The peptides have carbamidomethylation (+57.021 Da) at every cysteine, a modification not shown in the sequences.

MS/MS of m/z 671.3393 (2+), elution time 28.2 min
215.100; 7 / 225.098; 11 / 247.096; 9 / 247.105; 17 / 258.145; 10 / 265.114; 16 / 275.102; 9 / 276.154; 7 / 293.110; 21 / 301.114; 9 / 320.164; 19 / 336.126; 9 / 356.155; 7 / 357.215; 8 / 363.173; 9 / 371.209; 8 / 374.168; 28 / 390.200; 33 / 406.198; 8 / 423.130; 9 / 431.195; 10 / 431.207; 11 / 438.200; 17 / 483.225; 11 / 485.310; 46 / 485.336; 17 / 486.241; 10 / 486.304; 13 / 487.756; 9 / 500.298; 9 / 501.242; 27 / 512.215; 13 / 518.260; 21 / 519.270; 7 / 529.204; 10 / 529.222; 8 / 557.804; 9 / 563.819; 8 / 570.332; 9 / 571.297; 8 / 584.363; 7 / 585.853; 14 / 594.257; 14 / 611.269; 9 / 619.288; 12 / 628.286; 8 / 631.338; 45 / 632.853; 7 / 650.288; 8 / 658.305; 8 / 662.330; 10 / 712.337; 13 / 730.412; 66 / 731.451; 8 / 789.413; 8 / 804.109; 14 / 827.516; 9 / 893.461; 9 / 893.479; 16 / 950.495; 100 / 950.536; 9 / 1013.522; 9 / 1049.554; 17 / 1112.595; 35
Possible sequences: {"EYVGYVLQNEK": "99%"}
Theoretical neutral mass: 1340.6612 Da; Precursor mass error: +2.1 ppm; Share of listed intensity explained: 44%; Organism: Homo sapiens; Precursor neutral mass: 1340.664 Da
Matched peaks: 258.15 [y2-H2O], 265.11 [a2], 275.10 [b2-H2O], 276.15 [y2], 293.11 [b2], 374.17 [b3-H2O], 390.20 [y3], 431.20 [b4-H2O], 483.23 [internal YVGY], 518.26 [y4], 594.26 [b5-H2O], 631.34 [y5], 662.33 [precursor-H2O++], 730.41 [y6], 893.48 [y7], 950.50 [y8], 1049.55 [y9]

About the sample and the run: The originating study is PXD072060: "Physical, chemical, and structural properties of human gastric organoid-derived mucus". Organisms in this study: Homo sapiens and Sus scrofa domesticus. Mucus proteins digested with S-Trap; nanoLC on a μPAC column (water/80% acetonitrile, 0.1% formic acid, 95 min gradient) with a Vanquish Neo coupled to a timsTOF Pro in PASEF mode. Protease for the digest: trypsin. Acquired on Bruker Daltonics timsTOF series.